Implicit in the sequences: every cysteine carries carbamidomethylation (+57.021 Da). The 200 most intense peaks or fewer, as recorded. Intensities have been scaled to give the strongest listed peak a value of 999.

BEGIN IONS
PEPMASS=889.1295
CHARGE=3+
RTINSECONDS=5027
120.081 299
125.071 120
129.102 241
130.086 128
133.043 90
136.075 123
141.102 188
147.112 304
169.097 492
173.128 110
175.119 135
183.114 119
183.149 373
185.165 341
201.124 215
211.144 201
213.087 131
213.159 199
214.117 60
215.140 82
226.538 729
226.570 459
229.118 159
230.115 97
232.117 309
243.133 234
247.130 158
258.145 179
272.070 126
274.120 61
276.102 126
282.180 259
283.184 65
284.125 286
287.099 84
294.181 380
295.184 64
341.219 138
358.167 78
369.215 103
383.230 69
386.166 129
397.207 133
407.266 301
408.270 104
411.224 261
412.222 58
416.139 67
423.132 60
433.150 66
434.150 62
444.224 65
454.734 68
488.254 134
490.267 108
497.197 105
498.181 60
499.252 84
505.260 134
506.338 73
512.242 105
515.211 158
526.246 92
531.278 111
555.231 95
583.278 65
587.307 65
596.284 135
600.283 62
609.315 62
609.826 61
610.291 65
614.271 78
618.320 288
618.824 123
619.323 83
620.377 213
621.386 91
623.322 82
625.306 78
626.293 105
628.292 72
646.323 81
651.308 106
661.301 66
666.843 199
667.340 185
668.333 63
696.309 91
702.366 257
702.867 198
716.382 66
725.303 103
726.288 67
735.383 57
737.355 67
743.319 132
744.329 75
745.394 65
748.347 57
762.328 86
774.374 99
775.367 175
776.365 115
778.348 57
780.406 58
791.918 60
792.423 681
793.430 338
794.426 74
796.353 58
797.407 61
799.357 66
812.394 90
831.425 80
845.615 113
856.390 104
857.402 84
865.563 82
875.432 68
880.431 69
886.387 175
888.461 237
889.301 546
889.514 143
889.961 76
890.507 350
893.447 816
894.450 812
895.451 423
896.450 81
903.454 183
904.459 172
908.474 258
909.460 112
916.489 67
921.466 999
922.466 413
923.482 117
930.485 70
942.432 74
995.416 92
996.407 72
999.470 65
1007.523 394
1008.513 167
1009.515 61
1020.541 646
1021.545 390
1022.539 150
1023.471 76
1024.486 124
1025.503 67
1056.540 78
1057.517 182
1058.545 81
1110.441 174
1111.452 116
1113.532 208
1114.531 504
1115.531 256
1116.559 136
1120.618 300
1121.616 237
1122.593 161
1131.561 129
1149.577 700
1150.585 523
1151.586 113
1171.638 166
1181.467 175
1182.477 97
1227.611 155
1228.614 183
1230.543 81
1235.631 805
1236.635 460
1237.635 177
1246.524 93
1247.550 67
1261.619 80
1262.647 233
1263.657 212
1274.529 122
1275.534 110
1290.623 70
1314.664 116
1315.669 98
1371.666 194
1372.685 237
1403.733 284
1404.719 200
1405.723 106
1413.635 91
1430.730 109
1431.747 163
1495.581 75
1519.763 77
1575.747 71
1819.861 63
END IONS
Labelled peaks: 147.112 [y1 +K] | 294.181 [y2 +F] | 407.266 [y3 +I] | 506.338 [y4 +V] | 620.377 [y5 +N] | 792.423 [y7 +GD] | 921.466 [y8 +E] | 1020.541 [y9 +V] | 1149.577 [y10 +E] | 213.159 [b2 +LV] | 341.219 [b3 +Q] | 488.254 [b4 +M(ox)] | 454.734 [b7^2 +YKE] | 1007.523 [b8 +V] | 1235.631 [b10 +ID] | 618.320 [b10^2] | 666.843 [b11^2 +P] | 1403.733 [b12 +A] | 702.366 [b12^2] | 129.102 [y1-H2O] | 130.086 [y1-NH3] | 903.454 [y8-H2O] | 1131.561 [y10-H2O] | 623.322 [y11-NH3^2] | 1171.638 [b10-CH4SO] | 609.315 [b10-H2O^2] | 1314.664 [b11-H2O] | 185.165 [a2] | 141.102 [int(PA-CO)] | 169.097 [int(PA)] | 201.124 [int(EV-CO)] | 213.087 [int(DP)] | 214.117 [int(NV)] | 215.140 [int(IE-CO)] | 229.118 [int(EV)] | 243.133 [int(IE)] | 258.145 [int(KE)] | 276.102 [int(QM(ox))] | 282.180 [int(PAI)] | 284.125 [int(DPA)] | 287.099 [int(GDN)] | 386.166 [int(GDNV)] | 397.207 [int(IDPA)] | 411.224 [int(PAIE)] | 416.139 [int(EGDN)] | 120.081 [immonium F] | 136.075 [immonium Y] | 283.184 [int(PAI) iso1] | 295.184 [y2 iso1] | 408.270 [y3 iso1] | 618.824 [b10^2 iso1] | 619.323 [b10^2 iso2] | 621.386 [y5 iso1] | 667.340 [b11^2 iso1] | 702.867 [b12^2 iso1] | 793.430 [y7 iso1] | 794.426 [y7 iso2] | 904.459 [y8-H2O iso1] | 922.466 [y8 iso1] | 1021.545 [y9 iso1] | 1022.539 [y9 iso2] | 1150.585 [y10 iso1] | 1151.586 [y10 iso2] | 1236.635 [b10 iso1] | 1237.635 [b10 iso2] | 1315.669 [b11-H2O iso1]
Call: LVQM(ox)YKEVIDPAIEVEGDNVIFK (prob. 99%)
Chemical formula: C121H193N27O38S
Calculated mass: 2664.3721 Da
Precursor error: -2.0 ppm
Bonds covered: 17 of 22
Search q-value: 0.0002
Measured neutral mass: 2664.367 Da
Order taken from the database: L1-V2, Y5-E7, I9-D10, G17-D18

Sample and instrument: Taxonomy: Fervidobacterium pennivorans DSM 9078. The sample: strain: DSM 9078; genome: CP003260. The digesting enzyme was trypsin. Which instrument? Orbitrap Exploris 480.